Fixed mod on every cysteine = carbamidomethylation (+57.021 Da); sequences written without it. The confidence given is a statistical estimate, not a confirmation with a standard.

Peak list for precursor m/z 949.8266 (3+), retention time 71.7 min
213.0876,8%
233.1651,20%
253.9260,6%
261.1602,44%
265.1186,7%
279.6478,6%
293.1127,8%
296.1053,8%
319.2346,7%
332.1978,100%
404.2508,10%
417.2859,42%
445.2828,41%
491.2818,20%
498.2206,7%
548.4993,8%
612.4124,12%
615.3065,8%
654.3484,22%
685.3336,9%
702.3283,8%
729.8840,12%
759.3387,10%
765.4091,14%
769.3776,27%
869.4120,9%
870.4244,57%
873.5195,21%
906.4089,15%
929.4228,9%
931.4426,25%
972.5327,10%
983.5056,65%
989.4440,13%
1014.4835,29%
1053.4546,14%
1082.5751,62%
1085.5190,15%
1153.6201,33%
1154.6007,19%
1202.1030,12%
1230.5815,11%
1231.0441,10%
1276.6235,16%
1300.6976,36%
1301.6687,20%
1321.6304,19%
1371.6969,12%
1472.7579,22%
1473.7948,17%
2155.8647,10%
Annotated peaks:
  404.25 y4
  491.28 y5
  654.35 y6
  769.38 y7
  870.42 y8
  983.51 y9
  1082.58 y10
  1153.62 y11
  1300.70 y12
  1472.76 y14
  1202.10 y24(2+)
  261.16 b2
  332.20 b3
  445.28 b4
  233.17 a2
  417.29 a4
Peptide call: FLAIPSTSGTATEVTAFAVITDYSSGIK [99%]
Formula: C129H203N29O43
Calculated monoisotopic mass: 2846.4590 Da
Matched intensity: 59%
Bond coverage: 13 of 27
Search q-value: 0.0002
Protein match: NADPH-dependent butanol dehydrogenase (adh, B0ME48)

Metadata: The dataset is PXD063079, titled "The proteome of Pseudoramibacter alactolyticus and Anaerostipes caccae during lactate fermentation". The study covers Anaerostipes caccae and Pseudoramibacter alactolyticus. Sample conditions: material: cells; time: mid-exponential phase. Digestion: trypsin. Instrument: Q Exactive; fragmentation: HCD.